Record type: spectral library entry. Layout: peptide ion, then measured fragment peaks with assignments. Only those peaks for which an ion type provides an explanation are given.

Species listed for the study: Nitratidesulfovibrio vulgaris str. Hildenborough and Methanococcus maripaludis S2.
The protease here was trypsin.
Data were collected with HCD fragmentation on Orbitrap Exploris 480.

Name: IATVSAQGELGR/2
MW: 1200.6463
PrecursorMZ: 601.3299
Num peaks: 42
101.07 3 immonium Q
157.13 17 a(2)
173.09 3 AT internal
173.13 14 TV-CO internal
175.12 4 y(1)
183.11 2 TV-H2O internal
185.13 30 b(2)
187.11 1 VS internal
200.10 4 AQ internal
201.12 7 TV internal
232.14 5 y(2)
243.14 2 EL internal
268.17 17 b(3)-H2O
270.15 2 TVS-H2O internal
286.18 18 b(3)
287.14 1 SAQ internal
288.16 1 TVS internal
330.18 2 y(6)++
345.23 5 y(3)
357.25 2 a(4)
367.24 7 b(4)-H2O
385.24 1 b(4)
454.27 2 b(5)-H2O
458.75 2 y(9)++
474.27 2 y(4)
500.27 8 y(10)-H2O++
525.30 2 b(6)-H2O
531.29 21 y(5)
535.78 6 y(11)-H2O++
592.32 6 p-H2O++
641.34 2 y(6)-H2O
642.33 4 y(6)-NH3
659.35 23 y(6)
713.36 1 y(7)-NH3
730.39 28 y(7)
799.41 3 y(8)-H2O
817.42 100 y(8)
899.47 1 y(9)-NH3
916.49 25 y(9)
999.52 3 y(10)-H2O
1017.54 33 y(10)
1088.57 13 y(11)
Chance of being right: 90%

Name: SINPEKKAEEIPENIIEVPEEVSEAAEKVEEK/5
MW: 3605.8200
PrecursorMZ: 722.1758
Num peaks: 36
102.06 7 immonium E
129.10 19 y(1)-H2O
147.11 7 y(1)
173.13 13 a(2)
201.12 13 b(2)
258.15 5 y(2)-H2O
276.16 8 y(2)
315.17 9 b(3)
341.14 14 NPE internal
341.22 22 NII internal
455.22 7 EVPE internal
525.26 26 y(14)+++
527.27 4 b(14)+++
620.34 6 b(11)++
674.35 5 y(12)++
696.36 5 PENIIE internal
733.38 9 b(13)++
738.86 6 y(13)++
778.88 4 y(14)-NH3++
781.40 5 b(14)-H2O++
787.39 93 y(14)++
787.89 100 y(14)++ M+1
790.40 59 b(14)++
832.44 6 y(7)
836.92 12 y(15)++
846.95 36 b(15)++
847.45 43 b(15)++ M+1
892.45 8 y(16)-H2O++
901.44 20 y(16)++
901.94 28 y(16)++ M+1
903.48 13 y(8)
957.98 11 y(17)++
959.50 7 b(17)-NH3++
1032.53 5 y(9)
1119.57 13 y(10)
1239.67 8 b(11)
Chance of being right: 99%

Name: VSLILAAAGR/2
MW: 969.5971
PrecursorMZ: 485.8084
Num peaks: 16
158.09 3 y(1)-NH3
159.11 14 a(2)
169.10 3 b(2)-H2O
175.12 16 y(1)
187.11 13 b(2)
282.18 36 b(3)-H2O
286.15 4 y(3)-NH3
300.19 15 b(3)
303.18 10 y(3)
314.21 6 SLI internal
374.22 19 y(4)
445.25 56 y(5)
558.34 100 y(6)
671.42 49 y(7)
784.51 21 y(8)
871.54 19 y(9)
Chance of being right: 99%

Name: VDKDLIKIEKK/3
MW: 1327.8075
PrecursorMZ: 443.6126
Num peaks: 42
101.11 4 immonium K
102.06 4 immonium E
129.10 100 y(1)-H2O
130.09 18 y(1)-NH3
147.11 33 y(1)
187.11 13 a(2)
215.10 14 b(2)
257.20 4 y(2)-H2O
275.21 17 y(2)
277.16 6 b(5)-H2O++
323.22 6 y(5)++
359.16 9 DKD internal
371.23 4 KIE internal
386.24 7 y(3)-H2O
404.25 10 y(3)
410.59 6 y(10)+++
436.30 5 y(7)++
437.61 13 p-H2O+++
440.22 4 b(4)-H2O
458.23 12 b(4)
470.30 4 KDLI internal
472.24 9 DKDL internal
484.81 5 y(8)-H2O++
493.82 12 y(8)++
499.33 8 y(4)-H2O
517.34 29 y(4)
543.31 4 a(5)
548.86 7 y(9)-H2O++
549.36 8 y(9)-NH3++
557.87 35 y(9)++
571.31 18 b(5)
591.86 3 b(10)++
606.37 16 y(10)-H2O++
615.38 86 y(10)++
627.42 5 y(5)-H2O
645.43 27 y(5)
656.40 3 a(6)
684.40 9 b(6)
758.52 11 y(6)
871.60 9 y(7)
968.62 5 y(8)-H2O
986.63 21 y(8)
Chance of being right: 99%